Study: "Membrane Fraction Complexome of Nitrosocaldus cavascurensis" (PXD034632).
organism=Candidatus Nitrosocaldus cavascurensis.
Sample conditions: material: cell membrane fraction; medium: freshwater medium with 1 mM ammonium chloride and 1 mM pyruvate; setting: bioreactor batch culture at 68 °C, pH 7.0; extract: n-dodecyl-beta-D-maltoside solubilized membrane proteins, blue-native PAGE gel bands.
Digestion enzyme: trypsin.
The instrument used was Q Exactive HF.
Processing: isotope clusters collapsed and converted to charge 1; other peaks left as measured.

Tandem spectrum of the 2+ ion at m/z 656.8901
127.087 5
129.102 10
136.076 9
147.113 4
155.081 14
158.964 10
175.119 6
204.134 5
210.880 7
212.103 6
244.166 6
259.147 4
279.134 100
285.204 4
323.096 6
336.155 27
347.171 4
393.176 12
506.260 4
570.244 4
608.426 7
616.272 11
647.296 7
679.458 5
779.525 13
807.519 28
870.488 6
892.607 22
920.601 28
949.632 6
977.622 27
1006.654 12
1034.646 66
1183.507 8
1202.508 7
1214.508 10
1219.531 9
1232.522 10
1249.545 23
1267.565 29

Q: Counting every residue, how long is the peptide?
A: A total of 13 residues.

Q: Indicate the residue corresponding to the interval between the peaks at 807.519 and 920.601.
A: It works out to 113.082, which fits leucine or isoleucine (L/I) (residue mass 113.084).

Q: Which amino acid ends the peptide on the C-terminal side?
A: That is tyrosine (Y).

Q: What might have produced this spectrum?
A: RKPILAGAIGGPY
Chance of being right: 99%

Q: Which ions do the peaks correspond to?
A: 127.087 [int. GP-CO]; 136.076 [immonium Y]; 155.081 [int. GP]; 212.103 [int. GGP]; 279.134 [y2]; 285.204 [b2]; 336.155 [y3]; 393.176 [y4]; 506.260 [y5]; 608.426 [b5]; 679.458 [b6]; 779.525 [a8]; 807.519 [b8]; 892.607 [a9]; 920.601 [b9]; 949.632 [a10]; 977.622 [b10]; 1006.654 [a11]; 1034.646 [b11]

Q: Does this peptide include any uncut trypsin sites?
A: Total missed: 1 (after R1).

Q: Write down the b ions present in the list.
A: b2, b5, b6, b8, b9, b10 and b11.

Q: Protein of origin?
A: 3-hydroxypropionyl-CoA synthetase (NCAV_1114, A0A2K5ARL3), residues 652 to 664.